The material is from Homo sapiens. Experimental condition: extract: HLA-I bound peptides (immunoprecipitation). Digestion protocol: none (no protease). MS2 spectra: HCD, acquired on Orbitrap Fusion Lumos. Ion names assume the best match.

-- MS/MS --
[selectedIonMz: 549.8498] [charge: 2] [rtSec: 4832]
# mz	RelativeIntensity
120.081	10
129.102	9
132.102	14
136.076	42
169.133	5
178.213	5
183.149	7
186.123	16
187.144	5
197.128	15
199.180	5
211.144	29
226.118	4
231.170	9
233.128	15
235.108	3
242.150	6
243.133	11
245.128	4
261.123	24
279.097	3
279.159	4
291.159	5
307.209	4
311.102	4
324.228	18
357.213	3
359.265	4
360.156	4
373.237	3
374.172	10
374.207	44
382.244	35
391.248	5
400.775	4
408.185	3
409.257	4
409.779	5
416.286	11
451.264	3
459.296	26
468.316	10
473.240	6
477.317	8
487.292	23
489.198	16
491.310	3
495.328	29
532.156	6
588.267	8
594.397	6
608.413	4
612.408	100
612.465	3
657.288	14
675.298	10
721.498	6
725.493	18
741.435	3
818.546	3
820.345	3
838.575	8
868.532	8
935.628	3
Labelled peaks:
m/z 231.170: y2 +LV
m/z 359.265: y3 +K
m/z 416.286: y4 +G
m/z 612.408: y6 +PV
m/z 725.493: y7 +I
m/z 838.575: y8 +L
m/z 935.628: y9 +P
m/z 468.316: y9 2+
m/z 261.123: b2 +YP
m/z 374.207: b3 +L
m/z 487.292: b4 +I
m/z 868.532: b8
m/z 491.310: b9 2+ +L
m/z 233.128: a2
m/z 459.296: a4
m/z 169.133: internal PV-CO
m/z 183.149: internal PL-CO
m/z 186.123: internal GK
m/z 197.128: internal PV
m/z 211.144: internal PL
m/z 324.228: internal PLI
m/z 382.244: internal PVGK
m/z 495.328: internal PVGKL
m/z 136.076: imm(Y)
Likeliest peptide: YPLIPVGKLV [99%]
Modifications: none
Monoisotopic mass: 1097.6849 Da
Share of listed intensity explained: 68%
Measured neutral mass: 1097.685 Da
Order not shown by the fragments: P5-V6